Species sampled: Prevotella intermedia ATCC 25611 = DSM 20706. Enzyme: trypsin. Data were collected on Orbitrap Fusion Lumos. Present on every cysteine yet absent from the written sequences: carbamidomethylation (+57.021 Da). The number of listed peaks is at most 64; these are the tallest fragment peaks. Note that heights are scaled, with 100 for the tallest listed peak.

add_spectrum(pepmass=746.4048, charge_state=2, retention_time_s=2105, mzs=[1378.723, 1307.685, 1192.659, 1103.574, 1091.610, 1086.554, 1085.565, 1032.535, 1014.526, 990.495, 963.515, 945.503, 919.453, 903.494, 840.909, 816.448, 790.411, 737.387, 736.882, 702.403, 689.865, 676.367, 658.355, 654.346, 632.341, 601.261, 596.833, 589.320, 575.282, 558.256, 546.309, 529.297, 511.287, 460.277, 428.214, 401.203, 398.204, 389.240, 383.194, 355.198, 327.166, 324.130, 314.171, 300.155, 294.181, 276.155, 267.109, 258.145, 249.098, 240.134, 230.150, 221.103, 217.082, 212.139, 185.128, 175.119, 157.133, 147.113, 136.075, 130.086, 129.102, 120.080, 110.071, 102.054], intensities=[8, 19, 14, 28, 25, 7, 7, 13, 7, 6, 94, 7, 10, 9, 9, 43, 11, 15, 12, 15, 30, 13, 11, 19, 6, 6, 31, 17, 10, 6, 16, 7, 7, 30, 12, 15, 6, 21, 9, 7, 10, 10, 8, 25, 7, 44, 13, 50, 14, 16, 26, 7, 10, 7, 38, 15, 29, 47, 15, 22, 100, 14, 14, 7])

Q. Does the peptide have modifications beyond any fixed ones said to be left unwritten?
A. No, there is none to report.

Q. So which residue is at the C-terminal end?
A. Residue: lysine (K).

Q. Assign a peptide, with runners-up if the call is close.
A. IADTKFNLEAIEK
Estimated confidence: 99%
Could also be: n/a

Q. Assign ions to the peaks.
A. 102.054 [immonium E]; 120.080 [immonium F]; 129.102 [y1-18]; 130.086 [y1-17]; 147.113 [y1]; 157.133 [a2]; 185.128 [b2]; 212.139 [int(TK-18)]; 217.082 [int(DT)]; 230.150 [int(TK)]; 258.145 [y2-18]; 276.155 [y2]; 300.155 [b3]; 314.171 [int(LEA)]; 383.194 [b4-18]; 389.240 [y3]; 401.203 [b4]; 428.214 [int(NLEA)]; 460.277 [y4]; 511.287 [b5-18]; 529.297 [b5]; 546.309 [y9(2+)]; 589.320 [y5]; 596.833 [y10(2+)]; 654.346 [y11(2+)]; 658.355 [b6-18]; 676.367 [b6]; 689.865 [y12(2+)]; 702.403 [y6]; 790.411 [b7]; 816.448 [y7]; 903.494 [b8]; 945.503 [y8-18]; 963.515 [y8]; 1014.526 [b9-18]; 1032.535 [b9]; 1085.565 [b10-18]; 1086.554 [b10-17]; 1091.610 [y9]; 1103.574 [b10]; 1192.659 [y10]; 1307.685 [y11]; 1378.723 [y12]

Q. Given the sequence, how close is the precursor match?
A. The m/z calculates to 746.4063, so the error is -2.0 ppm.